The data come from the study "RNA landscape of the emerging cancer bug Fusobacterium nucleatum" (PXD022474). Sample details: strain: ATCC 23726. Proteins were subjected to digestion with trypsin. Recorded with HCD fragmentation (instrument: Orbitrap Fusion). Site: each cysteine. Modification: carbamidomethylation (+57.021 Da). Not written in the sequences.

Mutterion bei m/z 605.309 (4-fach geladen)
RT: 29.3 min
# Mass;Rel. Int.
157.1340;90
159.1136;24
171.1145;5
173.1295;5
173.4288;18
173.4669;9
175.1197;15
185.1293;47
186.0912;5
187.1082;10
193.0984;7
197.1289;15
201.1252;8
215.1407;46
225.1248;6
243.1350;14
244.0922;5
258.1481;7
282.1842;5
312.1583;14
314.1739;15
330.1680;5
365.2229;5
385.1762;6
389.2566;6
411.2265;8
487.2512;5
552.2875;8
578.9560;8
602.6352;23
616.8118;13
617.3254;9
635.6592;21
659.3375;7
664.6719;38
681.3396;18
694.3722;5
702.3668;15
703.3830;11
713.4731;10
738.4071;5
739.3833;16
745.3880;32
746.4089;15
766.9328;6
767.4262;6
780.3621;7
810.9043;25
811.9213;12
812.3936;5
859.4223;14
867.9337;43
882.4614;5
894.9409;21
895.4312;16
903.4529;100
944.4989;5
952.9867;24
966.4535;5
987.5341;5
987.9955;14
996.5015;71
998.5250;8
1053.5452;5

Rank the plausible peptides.
ALEISVANMKEEWNREETLR (near certain, 99%)

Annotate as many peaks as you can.
157.1340 a2
175.1197 y1
185.1293 b2
258.1481 int. SVA
314.1739 b3
389.2566 y3
552.2875 y8²⁺
578.9560 y13³⁺
602.6352 y14³⁺
616.8118 y9²⁺
635.6592 y15³⁺
664.6719 y16³⁺
681.3396 y10²⁺
702.3668 y17³⁺
745.3880 y11²⁺
810.9043 y12²⁺
859.4223 y13-NH3²⁺
867.9337 y13²⁺
894.9409 y14-NH3²⁺
903.4529 y14²⁺
952.9867 y15²⁺
987.9955 y16-NH3²⁺
996.5015 y16²⁺

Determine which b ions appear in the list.
b2 and b3.

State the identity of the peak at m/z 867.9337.
Identity of m/z 867.9337: y13²⁺ - the last 13 residues (NMKEEWNREETLR), charge 2+.

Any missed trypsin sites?
The chain stayed uncut after K10 and R15, which makes 2.